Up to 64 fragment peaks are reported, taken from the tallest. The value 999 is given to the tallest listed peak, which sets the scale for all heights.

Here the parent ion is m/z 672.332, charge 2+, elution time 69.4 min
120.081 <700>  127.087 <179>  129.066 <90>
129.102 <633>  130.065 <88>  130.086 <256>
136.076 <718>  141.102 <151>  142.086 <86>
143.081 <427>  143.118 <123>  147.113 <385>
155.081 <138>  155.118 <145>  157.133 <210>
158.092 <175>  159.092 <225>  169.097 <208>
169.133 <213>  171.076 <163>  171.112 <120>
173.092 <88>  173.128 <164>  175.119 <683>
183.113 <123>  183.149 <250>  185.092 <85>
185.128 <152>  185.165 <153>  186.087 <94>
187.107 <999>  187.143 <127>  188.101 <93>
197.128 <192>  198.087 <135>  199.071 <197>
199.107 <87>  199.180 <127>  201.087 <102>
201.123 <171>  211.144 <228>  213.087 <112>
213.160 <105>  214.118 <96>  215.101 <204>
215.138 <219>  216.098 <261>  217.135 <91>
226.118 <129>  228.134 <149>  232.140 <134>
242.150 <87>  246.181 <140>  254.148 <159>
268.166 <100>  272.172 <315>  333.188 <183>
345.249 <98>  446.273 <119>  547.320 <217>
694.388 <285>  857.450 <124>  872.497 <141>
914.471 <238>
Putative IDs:
1) DVNTGYFTITGR (confidence 0.99)
Elemental formula: C59H90N16O20; Calculated monoisotopic mass: 1342.6517 Da; Explained intensity: 36%; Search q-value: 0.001; Protein: acetate--CoA ligase (CRU78_06165, A0A6A7RRS1); Position in protein: 166-177; Order not fixed by the main ion series: D1-V2, N3-T4
Assignments:
120.081 <700> [imm. F]  127.087 <179> [?]  129.066 <90> [?]
129.102 <633> [?]  130.065 <88> [?]  130.086 <256> [?]
136.076 <718> [imm. Y]  141.102 <151> [?]  142.086 <86> [?]
143.081 <427> [?]  143.118 <123> [?]  147.113 <385> [?]
155.081 <138> [?]  155.118 <145> [?]  157.133 <210> [?]
158.092 <175> [y1-NH3+]  159.092 <225> [?]  169.097 <208> [?]
169.133 <213> [?]  171.076 <163> [?]  171.112 <120> [?]
173.092 <88> [?]  173.128 <164> [?]  175.119 <683> [y1+]
183.113 <123> [?]  183.149 <250> [?]  185.092 <85> [?]
185.128 <152> [?]  185.165 <153> [?]  186.087 <94> [?]
187.107 <999> [a2+]  187.143 <127> [?]  188.101 <93> [?]
197.128 <192> [?]  198.087 <135> [?]  199.071 <197> [?]
199.107 <87> [?]  199.180 <127> [?]  201.087 <102> [?]
201.123 <171> [?]  211.144 <228> [?]  213.087 <112> [?]
213.160 <105> [?]  214.118 <96> [?]  215.101 <204> [b2+]
215.138 <219> [?]  216.098 <261> [?]  217.135 <91> [?]
226.118 <129> [?]  228.134 <149> [?]  232.140 <134> [y2+]
242.150 <87> [?]  246.181 <140> [?]  254.148 <159> [?]
268.166 <100> [?]  272.172 <315> [?]  333.188 <183> [y3+]
345.249 <98> [?]  446.273 <119> [y4+]  547.320 <217> [y5+]
694.388 <285> [y6+]  857.450 <124> [y7+]  872.497 <141> [?]
914.471 <238> [y8+]

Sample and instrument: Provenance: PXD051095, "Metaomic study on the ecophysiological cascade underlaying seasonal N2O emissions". Sample conditions: organism: wastewater treatment plant microbial community; extract: total protein, tryptic peptides. Digested with trypsin. Mass spectrometer Q Exactive Plus, fragmentation HCD.